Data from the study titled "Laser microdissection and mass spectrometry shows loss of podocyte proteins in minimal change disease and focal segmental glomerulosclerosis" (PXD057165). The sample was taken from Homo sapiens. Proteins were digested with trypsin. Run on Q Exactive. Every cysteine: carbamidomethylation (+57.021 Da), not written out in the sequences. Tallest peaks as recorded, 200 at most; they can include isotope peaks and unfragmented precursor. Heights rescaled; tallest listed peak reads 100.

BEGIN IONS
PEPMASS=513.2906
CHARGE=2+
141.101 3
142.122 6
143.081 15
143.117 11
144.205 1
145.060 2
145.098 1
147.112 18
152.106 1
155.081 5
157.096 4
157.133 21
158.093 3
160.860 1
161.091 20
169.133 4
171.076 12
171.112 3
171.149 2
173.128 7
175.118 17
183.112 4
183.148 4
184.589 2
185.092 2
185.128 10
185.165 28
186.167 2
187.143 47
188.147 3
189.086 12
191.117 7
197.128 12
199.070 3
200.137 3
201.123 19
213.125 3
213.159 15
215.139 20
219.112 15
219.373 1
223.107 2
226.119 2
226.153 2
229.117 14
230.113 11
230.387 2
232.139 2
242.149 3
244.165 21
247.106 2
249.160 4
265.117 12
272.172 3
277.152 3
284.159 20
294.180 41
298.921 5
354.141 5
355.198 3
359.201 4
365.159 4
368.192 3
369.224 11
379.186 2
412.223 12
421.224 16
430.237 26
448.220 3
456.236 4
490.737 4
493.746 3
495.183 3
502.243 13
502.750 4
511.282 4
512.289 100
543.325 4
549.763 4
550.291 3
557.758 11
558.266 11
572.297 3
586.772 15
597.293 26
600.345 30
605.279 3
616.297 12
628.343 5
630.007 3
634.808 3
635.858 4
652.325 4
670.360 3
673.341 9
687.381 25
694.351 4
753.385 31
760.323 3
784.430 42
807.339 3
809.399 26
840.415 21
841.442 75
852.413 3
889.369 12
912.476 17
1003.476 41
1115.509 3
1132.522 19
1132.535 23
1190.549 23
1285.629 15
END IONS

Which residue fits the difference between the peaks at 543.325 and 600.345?
The gap amounts to 57.020; the matching residue is glycine (G) at residue mass 57.021.

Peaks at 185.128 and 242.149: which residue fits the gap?
Here the gap is 57.021, a match for glycine (G) with its residue mass of 57.021.

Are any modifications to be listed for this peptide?
Modifications to report: none.

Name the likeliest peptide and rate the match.
LAGPSGLASPR, probability 99%

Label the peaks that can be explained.
157.133,a2
158.093,y1-NH3
175.118,y1
185.128,b2
226.119,int(AGP)
242.149,b3
272.172,y2
355.198,int(PSGL)
359.201,y3
412.223,y4-H2O
421.224,y9^2
430.237,y4
543.325,y5
600.345,y6
670.360,y7-NH3
687.381,y7
784.430,y8
841.442,y9
912.476,y10